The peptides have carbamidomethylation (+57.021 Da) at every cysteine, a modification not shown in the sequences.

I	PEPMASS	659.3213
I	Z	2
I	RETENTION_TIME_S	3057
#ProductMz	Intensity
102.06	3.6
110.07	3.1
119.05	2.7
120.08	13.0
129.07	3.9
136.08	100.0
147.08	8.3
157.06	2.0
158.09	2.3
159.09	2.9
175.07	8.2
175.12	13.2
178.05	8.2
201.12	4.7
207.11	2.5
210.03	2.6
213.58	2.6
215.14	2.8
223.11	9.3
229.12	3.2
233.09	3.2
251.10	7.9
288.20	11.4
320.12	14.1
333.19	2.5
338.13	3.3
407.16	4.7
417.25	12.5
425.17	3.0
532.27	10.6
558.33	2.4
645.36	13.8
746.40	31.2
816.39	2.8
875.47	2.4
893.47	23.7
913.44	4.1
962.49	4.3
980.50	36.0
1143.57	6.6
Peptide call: SSYSFTLDELR [almost certain, 99%]
Modified residues: none
Monoisotopic mass: 1316.6248 Da
Error: +2.4 ppm
Intensity explained: 89%
Bond coverage: 9 of 10
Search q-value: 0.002
Protein: Melanotransferrin (Meltf, Q9R0R1)
Position in protein: 461-471
Protein's organism: Mus musculus
Neutral mass: 1316.628 Da
Peptide ends: one end was not made by the enzyme
Residues the ladder does not order: none
Peak annotations: 175.12 (y(1)), 288.20 (y(2)), 417.25 (y(3)), 532.27 (y(4)), 645.36 (y(5)), 746.40 (y(6)), 893.47 (y(7)), 980.50 (y(8)), 1143.57 (y(9)), 175.07 (b(2)), 338.13 (b(3)), 425.17 (b(4)), 158.09 (y(1)-NH3), 962.49 (y(8)-H2O), 157.06 (b(2)-H2O), 320.12 (b(3)-H2O), 407.16 (b(4)-H2O), 147.08 (a(2)), 201.12 (internal-LD-CO), 215.14 (internal-TL), 223.11 (internal-SY-CO), 229.12 (internal-LD), 233.09 (internal-SY-H2O), 251.10 (internal-SY), 102.06 (imm(E)), 120.08 (imm(F)), 136.08 (imm(Y))

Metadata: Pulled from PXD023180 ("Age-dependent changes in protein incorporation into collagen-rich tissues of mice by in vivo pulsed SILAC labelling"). Organism: Mus musculus. Experimental condition: treatment: pulsed SILAC heavy lysine diet. Cleavage enzyme: trypsin. Fragmentation technique: HCD.